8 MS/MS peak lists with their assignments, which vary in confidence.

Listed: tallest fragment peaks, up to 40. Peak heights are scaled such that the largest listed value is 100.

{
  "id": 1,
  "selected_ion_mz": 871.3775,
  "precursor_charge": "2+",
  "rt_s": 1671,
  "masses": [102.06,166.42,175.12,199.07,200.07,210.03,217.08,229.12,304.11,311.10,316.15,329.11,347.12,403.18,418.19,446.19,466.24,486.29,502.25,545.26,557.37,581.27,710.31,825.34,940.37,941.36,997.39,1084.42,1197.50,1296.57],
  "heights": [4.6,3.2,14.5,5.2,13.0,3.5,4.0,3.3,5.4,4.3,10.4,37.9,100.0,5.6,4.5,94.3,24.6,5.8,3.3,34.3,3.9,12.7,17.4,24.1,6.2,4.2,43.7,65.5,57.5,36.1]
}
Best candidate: (+43.01)-SSEVVLSGDDEDYQR, 90%
Precursor mass error: -2.0 ppm | Protein's organism: Mus musculus | Observed mass: 1740.740 Da
Peak annotations: 175.12 (y1 +R) | 466.24 (y3 +YQ) | 581.27 (y4 +D) | 710.31 (y5 +E) | 825.34 (y6 +D) | 940.37 (y7 +D) | 997.39 (y8 +G) | 1084.42 (y9 +S) | 1197.50 (y10 +L) | 1296.57 (y11 +V) | 347.12 (b3 +(+43.01)-SSE) | 446.19 (b4 +V) | 545.26 (b5 +V) | 200.07 (b2-H2O) | 329.11 (b3-H2O) | 418.19 (a4) | 199.07 (SE-H2O internal) | 217.08 (SE internal) | 229.12 (EV internal) | 316.15 (SEV internal) | 102.06 (imm(E))

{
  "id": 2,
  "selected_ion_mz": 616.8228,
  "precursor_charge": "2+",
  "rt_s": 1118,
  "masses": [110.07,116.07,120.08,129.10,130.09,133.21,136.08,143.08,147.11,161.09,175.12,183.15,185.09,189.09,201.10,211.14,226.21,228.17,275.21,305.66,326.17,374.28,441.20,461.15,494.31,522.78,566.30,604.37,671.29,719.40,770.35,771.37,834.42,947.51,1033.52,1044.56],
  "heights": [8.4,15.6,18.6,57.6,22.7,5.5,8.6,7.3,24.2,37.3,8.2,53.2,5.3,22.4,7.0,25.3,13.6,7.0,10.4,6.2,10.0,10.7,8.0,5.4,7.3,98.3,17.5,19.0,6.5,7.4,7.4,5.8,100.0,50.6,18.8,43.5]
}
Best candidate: TSPLDDTEVKK, 99%
Precursor mass error: +1.2 ppm | Protein's organism: Mus musculus | Observed mass: 1231.631 Da
Peak annotations: 147.11 (y1 +K) | 275.21 (y2 +K) | 374.28 (y3 +V) | 604.37 (y5 +TE) | 719.40 (y6 +D) | 834.42 (y7 +D) | 947.51 (y8 +L) | 1044.56 (y9 +P) | 522.78 (y9++) | 566.30 (y10++ +S) | 189.09 (b2 +TS) | 129.10 (y1-H2O) | 130.09 (y1-NH3) | 161.09 (a2) | 183.15 (PL-CO internal) | 185.09 (SP internal) | 211.14 (PL internal) | 228.17 (VK internal) | 326.17 (PLD internal) | 441.20 (PLDD internal) | 461.15 (DDTE internal) | 671.29 (PLDDTE internal)

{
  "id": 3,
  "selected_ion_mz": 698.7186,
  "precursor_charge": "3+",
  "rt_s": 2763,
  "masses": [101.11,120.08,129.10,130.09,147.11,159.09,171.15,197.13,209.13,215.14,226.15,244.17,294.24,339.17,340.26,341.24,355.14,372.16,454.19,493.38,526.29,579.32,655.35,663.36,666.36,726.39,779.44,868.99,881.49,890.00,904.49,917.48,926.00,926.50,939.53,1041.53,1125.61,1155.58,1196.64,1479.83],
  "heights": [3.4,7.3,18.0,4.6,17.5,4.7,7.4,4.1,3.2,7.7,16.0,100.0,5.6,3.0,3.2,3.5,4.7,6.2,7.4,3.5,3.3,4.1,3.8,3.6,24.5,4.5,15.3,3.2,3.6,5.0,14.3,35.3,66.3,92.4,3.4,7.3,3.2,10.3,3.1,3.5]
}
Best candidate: (+43.01)-RGDVLAAWSGIRPLVTDPK, 35% / something else, 65%
Observed mass: 2093.134 Da
Peak annotations: 147.11 (y1 +K) | 244.17 (y2 +P) | 372.16 (b3 +(+43.01)-RGD) | 655.35 (b6 +VLA) | 726.39 (b7 +A) | 663.36 (b12++) | 926.00 (b17++) | 129.10 (y1-H2O) | 130.09 (y1-NH3) | 226.15 (y2-H2O) | 355.14 (b3-NH3) | 917.48 (b17-NH3++) | 526.29 (PLVTD internal) | 101.11 (imm(K)) | 159.09 (imm(W)) | 926.50 (b17++ iso1)

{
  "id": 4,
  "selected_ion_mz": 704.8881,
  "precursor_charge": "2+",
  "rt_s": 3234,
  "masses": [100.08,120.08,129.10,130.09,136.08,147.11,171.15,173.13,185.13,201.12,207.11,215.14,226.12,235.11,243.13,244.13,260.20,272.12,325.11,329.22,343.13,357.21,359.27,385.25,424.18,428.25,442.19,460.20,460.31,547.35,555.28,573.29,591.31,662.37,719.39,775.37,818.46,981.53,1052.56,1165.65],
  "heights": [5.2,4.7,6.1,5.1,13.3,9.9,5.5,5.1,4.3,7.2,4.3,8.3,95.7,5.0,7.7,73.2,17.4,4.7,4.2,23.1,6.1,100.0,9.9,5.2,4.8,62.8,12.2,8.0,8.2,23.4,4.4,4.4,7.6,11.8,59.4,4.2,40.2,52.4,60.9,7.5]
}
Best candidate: (+43.01)-SLIAYVGDSTVLK, 90%
Precursor mass error: +0.5 ppm | Protein's organism: Mus musculus | Observed mass: 1407.762 Da
Peak annotations: 147.11 (y1 +K) | 260.20 (y2 +L) | 359.27 (y3 +V) | 460.31 (y4 +T) | 547.35 (y5 +S) | 662.37 (y6 +D) | 719.39 (y7 +G) | 818.46 (y8 +V) | 981.53 (y9 +Y) | 1052.56 (y10 +A) | 1165.65 (y11 +I) | 244.13 (b2 +(+43.01)-SL) | 357.21 (b3 +I) | 428.25 (b4 +A) | 591.31 (b5 +Y) | 129.10 (y1-H2O) | 130.09 (y1-NH3) | 226.12 (b2-H2O) | 329.22 (a3) | 173.13 (TV-CO internal) | 185.13 (IA internal) | 201.12 (TV internal) | 207.11 (AY-CO internal) | 235.11 (AY internal) | 272.12 (VGD internal) | 136.08 (imm(Y))

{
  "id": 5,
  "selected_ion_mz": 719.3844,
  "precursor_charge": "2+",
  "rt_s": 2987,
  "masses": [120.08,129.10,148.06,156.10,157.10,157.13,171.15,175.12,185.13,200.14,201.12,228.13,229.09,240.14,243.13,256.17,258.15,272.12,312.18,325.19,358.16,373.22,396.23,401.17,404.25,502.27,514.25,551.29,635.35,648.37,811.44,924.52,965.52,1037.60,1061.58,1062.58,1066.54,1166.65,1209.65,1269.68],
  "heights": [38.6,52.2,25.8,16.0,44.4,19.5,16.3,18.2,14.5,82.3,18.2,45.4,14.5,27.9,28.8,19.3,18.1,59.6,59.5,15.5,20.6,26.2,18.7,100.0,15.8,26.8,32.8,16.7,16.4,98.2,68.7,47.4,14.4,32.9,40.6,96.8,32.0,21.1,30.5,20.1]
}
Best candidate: (+43.01)-DLELLYPFKEK, 60% / something else, 40%
Observed mass: 1436.754 Da
Peak annotations: 404.25 (y3 +KEK) | 648.37 (y5 +PF) | 811.44 (y6 +Y) | 924.52 (y7 +L) | 1037.60 (y8 +L) | 1166.65 (y9 +E) | 272.12 (b2 +(+43.01)-DL) | 401.17 (b3 +E) | 514.25 (b4 +L) | 129.10 (y1-H2O) | 258.15 (y2-H2O) | 373.22 (PFK internal) | 502.27 (PFKE internal) | 120.08 (imm(F))

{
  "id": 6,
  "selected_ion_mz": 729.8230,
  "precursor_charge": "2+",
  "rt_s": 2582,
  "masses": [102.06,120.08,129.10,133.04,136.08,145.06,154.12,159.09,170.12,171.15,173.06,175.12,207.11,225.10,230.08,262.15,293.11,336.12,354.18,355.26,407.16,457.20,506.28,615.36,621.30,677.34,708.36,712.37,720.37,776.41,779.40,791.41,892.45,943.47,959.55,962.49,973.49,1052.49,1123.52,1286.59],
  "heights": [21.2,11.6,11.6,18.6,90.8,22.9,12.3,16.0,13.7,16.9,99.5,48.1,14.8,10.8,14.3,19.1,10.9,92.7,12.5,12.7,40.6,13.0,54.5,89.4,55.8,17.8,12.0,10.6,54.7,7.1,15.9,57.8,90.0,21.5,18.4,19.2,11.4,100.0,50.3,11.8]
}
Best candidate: (+43.01)-EYAC(+57.02)TAVDMISR, 90%
Precursor mass error: +2.4 ppm | Protein's organism: Mus musculus | Observed mass: 1457.631 Da
Peak annotations: 175.12 (y1 +R) | 262.15 (y2 +S) | 506.28 (y4 +MI) | 621.30 (y5 +D) | 720.37 (y6 +V) | 791.41 (y7 +A) | 892.45 (y8 +T) | 1052.49 (y9 +C(+57.02)) | 1123.52 (y10 +A) | 1286.59 (y11 +Y) | 173.06 (b1 +(+43.01)-E) | 336.12 (b2 +Y) | 407.16 (b3 +A) | 145.06 (a1) | 102.06 (imm(E)) | 133.04 (imm(C(cam))) | 136.08 (imm(Y))

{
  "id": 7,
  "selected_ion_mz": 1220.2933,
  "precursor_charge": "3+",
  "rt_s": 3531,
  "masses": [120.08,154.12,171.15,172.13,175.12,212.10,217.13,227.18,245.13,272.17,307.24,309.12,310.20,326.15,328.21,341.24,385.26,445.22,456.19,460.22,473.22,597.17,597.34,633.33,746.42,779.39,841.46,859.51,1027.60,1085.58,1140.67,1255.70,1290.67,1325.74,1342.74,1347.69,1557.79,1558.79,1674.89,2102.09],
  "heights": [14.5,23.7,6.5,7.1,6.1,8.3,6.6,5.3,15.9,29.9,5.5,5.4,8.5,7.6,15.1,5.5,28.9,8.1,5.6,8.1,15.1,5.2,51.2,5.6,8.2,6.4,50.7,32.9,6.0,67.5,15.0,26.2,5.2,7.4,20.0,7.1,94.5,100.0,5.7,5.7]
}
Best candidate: ILLGPDHLPALDSPSFQGEIPNGGFPFPFPDIPR at M+1, 45% / ILLGPDHLPALDSPSFQ(+0.98)GEIPNGGFPFPFPDIPR, 40% / ILLGPDHLPALDSPSFQGEIPN(+0.98)GGFPFPFPDIPR, 5%
Protein's organism: Mus musculus | Observed mass: 3657.858 Da (M+1 peak)
Peak annotations under the best match: 175.12 (y1 +R) | 272.17 (y2 +P) | 385.26 (y3 +I) | 597.34 (y5 +PD) | 841.46 (y7 +PF) | 1085.58 (y9 +PF) | 1557.79 (y14) | 779.39 (y14++) | 227.18 (b2 +IL) | 746.42 (b7) | 859.51 (b8 +L) | 1027.60 (b10 +PA) | 1140.67 (b11 +L) | 1255.70 (b12 +D) | 1342.74 (b13 +S) | 212.10 (PN internal) | 217.13 (FP-CO internal) | 245.13 (FP internal) | 326.15 (PNGG internal) | 460.22 (PSFQ internal) | 473.22 (PNGGF internal) | 120.08 (imm(F)) | 1558.79 (y14 iso1)

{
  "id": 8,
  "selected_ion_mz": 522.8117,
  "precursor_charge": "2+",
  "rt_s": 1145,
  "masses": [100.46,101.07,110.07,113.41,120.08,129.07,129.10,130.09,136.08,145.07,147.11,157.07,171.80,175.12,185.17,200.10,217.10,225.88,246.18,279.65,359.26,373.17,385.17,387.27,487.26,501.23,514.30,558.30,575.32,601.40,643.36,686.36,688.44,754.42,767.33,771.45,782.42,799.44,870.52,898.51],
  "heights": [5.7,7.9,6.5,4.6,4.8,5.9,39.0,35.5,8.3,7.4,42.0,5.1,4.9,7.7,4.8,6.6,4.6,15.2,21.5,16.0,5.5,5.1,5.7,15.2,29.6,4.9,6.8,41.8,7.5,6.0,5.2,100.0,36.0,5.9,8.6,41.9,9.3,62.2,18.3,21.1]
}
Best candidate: (+43.01)-RSTVAQLVK, 45% / something else, 55%
Observed mass: 1043.609 Da
Peak annotations: 147.11 (y1 +K) | 246.18 (y2 +V) | 359.26 (y3 +L) | 487.26 (b4) | 558.30 (b5 +A) | 279.65 (b5++) | 686.36 (b6 +Q) | 799.44 (b7 +L) | 898.51 (b8 +V) | 129.10 (y1-H2O) | 130.09 (y1-NH3) | 782.42 (b7-NH3) | 771.45 (a7) | 870.52 (a8) | 514.30 (precursor-NH3++) | 200.10 (AQ internal) | 101.07 (imm(Q))

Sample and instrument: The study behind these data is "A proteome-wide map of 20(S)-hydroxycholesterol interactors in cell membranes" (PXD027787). Biological source: Mus musculus. A biotinylated, photoreactive chemoproteomics probe mimicking the osteogenic oxysterol 20(S)-hydroxycholesterol was used to map its protein interactors in membranes of living mouse fibroblasts. Probe pulldowns with competition by 20(S)-hydroxycholesterol and related sterols were quantified by TMT multiplexing or label-free analysis. Sample conditions: strain: NIH3T3; material: cell lysate; extract: biotinylated 20(S)-hydroxycholesterol probe pulldown. Peptides were generated by digestion with trypsin. Fragmentation type: HCD.